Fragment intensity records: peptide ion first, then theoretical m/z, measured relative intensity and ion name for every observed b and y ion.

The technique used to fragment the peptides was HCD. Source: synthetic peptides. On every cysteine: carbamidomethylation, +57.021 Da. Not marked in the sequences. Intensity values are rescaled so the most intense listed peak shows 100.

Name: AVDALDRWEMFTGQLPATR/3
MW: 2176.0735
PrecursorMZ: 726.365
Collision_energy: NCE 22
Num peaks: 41
171.113 12 b2
175.119 5 y1
222.632 6 y4^2
279.174 2 y5^2
286.140 10 b3
343.203 4 y6^2
347.204 2 y3
357.177 8 b4
371.198 3 b7^2
422.238 11 y8^2
444.257 100 y4
464.238 2 b8^2
470.261 4 b5
495.772 9 y9^2
528.759 9 b9^2
557.341 28 y5
561.292 9 y10^2
594.279 17 b10^2
667.814 15 b11^2
685.399 21 y6
718.337 36 b12^2
718.853 25 y12^2
741.389 5 b7
742.421 70 y7
746.848 7 b13^2
796.904 4 y13^2
810.877 19 b14^2
843.468 42 y8
854.417 17 y14^2
867.419 25 b15^2
910.959 9 y15^2
927.468 5 b8
946.478 7 y16^2
990.537 13 y9
1003.991 40 y17^2
1056.511 19 b9
1121.577 5 y10
1187.551 22 b10
1334.620 12 b11
1435.667 6 b12
1436.699 3 y12

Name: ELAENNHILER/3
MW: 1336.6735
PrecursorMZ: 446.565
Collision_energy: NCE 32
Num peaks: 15
175.119 39 y1
243.134 8 b2
304.162 23 y2
334.198 29 y5^2
391.219 20 y6^2
417.246 73 y3
448.241 52 y7^2
512.762 47 y8^2
530.330 67 y4
548.281 100 y9^2
604.823 4 y10^2
667.389 40 y5
781.432 13 y6
895.474 18 y7
921.442 2 b8

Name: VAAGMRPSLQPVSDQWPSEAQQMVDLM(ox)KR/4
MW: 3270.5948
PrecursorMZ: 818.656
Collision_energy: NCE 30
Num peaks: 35
171.113 48 b2
175.119 28 y1
242.150 12 b3
299.171 5 b4
303.214 7 y2
450.249 5 y3
506.274 12 b10^2
516.922 7 y13^3
554.800 11 b11^2
563.333 25 y4
586.313 12 b6
678.360 27 y5
682.837 5 y11^2
705.364 100 b14^2
726.353 15 y12^2
769.393 6 b15^2
770.398 22 b8
774.879 89 y13^2
777.429 22 y6
862.433 7 b16^2
867.919 19 y14^2
883.482 34 b9
908.469 18 y7
1011.540 98 b10
1032.978 17 y17^2
1036.528 16 y8
1054.515 5 b20^2
1131.038 12 y19^2
1164.586 14 y9
1182.574 5 b22^2
1235.624 15 y10
1409.721 9 b14
1451.698 6 y12
1537.779 7 b15
1548.751 34 y13

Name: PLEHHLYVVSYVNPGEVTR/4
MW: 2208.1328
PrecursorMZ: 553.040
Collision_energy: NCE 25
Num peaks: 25
175.119 4 y1
211.144 8 b2
243.134 7 b6^3
276.167 6 y2
329.680 100 y6^2
375.235 8 y3
386.701 11 y7^2
445.730 8 b7^2
477.246 12 b4
479.922 4 b12^3
495.264 14 b8^2
504.278 12 y4
544.798 34 b9^2
561.299 27 y5
588.314 53 b10^2
612.309 7 b16^3
614.305 4 b5
645.332 4 b17^3
658.352 92 y6
669.846 38 b11^2
719.380 21 b12^2
727.389 13 b6
772.395 25 y7
776.401 19 b13^2
989.520 8 b8

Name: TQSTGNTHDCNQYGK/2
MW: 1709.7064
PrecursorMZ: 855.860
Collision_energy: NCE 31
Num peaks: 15
147.113 15 y1
204.134 84 y2
230.114 93 b2
317.146 19 b3
367.198 67 y3
672.765 11 b12^2
697.791 16 y12^2
741.307 100 y13^2
884.357 68 y7
942.391 14 b9
1021.416 45 y8
1122.463 17 y9
1293.528 34 y11
1344.523 21 b12
1481.607 52 y13

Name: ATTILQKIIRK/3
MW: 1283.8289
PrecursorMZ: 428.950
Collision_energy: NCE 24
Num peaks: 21
147.113 1 y1
173.092 12 b2
265.195 1 y4^2
274.140 1 b3
303.214 1 y2
329.242 1 y5^2
387.224 1 b4
393.271 6 y6^2
416.298 3 y3
449.813 13 y7^2
500.308 1 b5
506.355 14 y8^2
529.382 3 y4
556.879 100 y9^2
569.869 1 b10^2
607.403 30 y10^2
628.366 1 b6
657.477 2 y5
756.461 1 b7
785.536 1 y6
898.620 1 y7

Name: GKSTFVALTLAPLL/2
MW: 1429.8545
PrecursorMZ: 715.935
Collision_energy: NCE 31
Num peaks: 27
132.102 2 y1
186.124 3 b2
245.186 11 y2
273.156 1 b3
342.239 100 y3
374.203 1 b4
402.734 1 b8^2
413.276 11 y4
453.258 1 b9^2
509.800 1 b10^2
521.272 2 b5
526.360 1 y5
545.319 1 b11^2
593.845 2 b12^2
620.340 7 b6
627.408 1 y6
650.387 1 b13^2
691.377 6 b7
740.492 1 y7
804.461 7 b8
811.529 1 y8
905.509 6 b9
1018.593 5 b10
1089.630 22 b11
1158.713 1 y11
1186.683 1 b12
1299.767 1 b13

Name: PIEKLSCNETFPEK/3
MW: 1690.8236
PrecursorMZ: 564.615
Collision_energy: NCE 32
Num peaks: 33
147.113 27 y1
211.144 19 b2
260.642 1 y4^2
276.155 10 y2
291.186 1 b5^2
334.703 2 b6^2
340.187 10 b3
373.208 100 y3
414.718 4 b7^2
468.282 5 b4
471.739 3 b8^2
512.724 2 y8^2
520.277 23 y4
536.261 8 b9^2
581.366 5 b5
586.784 9 b10^2
621.324 23 y5
660.319 2 b11^2
668.398 2 b6
676.829 17 y11^2
741.351 29 y12^2
750.367 14 y6
797.893 25 y13^2
828.428 3 b7
864.410 12 y7
942.471 2 b8
1024.440 8 y8
1071.514 3 b9
1111.472 22 y9
1172.562 3 b10
1224.557 14 y10
1319.630 3 b11
1352.651 2 y11

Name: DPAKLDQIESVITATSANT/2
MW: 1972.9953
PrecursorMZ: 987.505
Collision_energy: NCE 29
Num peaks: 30
120.066 6 y1
213.087 13 b2
234.108 65 y2
284.124 24 b3
305.146 18 y3
392.178 22 y4
412.219 32 b4
493.225 35 y5
505.761 8 b9^2
525.303 42 b5
549.277 21 b10^2
564.262 22 y6
598.812 28 b11^2
640.330 41 b6
655.354 32 b12^2
665.310 43 y7
705.877 42 b13^2
741.396 22 b14^2
768.389 41 b7
778.394 32 y8
791.920 17 b15^2
881.465 62 y17^2
881.473 62 b8
1010.515 43 b9
1097.547 39 b10
1196.616 100 b11
1309.700 82 b12
1410.747 21 b13
1481.785 31 b14
1582.832 20 b15

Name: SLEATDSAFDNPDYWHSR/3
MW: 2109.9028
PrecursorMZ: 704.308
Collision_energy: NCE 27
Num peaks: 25
175.119 10 y1
201.123 100 b2
262.151 21 y2
330.166 35 b3
374.680 3 y5^2
399.210 30 y3
401.203 12 b4
480.720 23 y7^2
502.251 4 b5
537.741 16 y8^2
585.289 29 y4
595.255 12 y9^2
668.789 29 y10^2
747.823 33 y12^2
805.337 34 y13^2
855.861 47 y14^2
863.379 10 y6
891.379 63 y15^2
955.901 60 y16^2
960.432 73 y7
1074.475 28 y8
1189.502 28 y9
1336.571 20 y10
1407.608 6 y11
1494.640 5 y12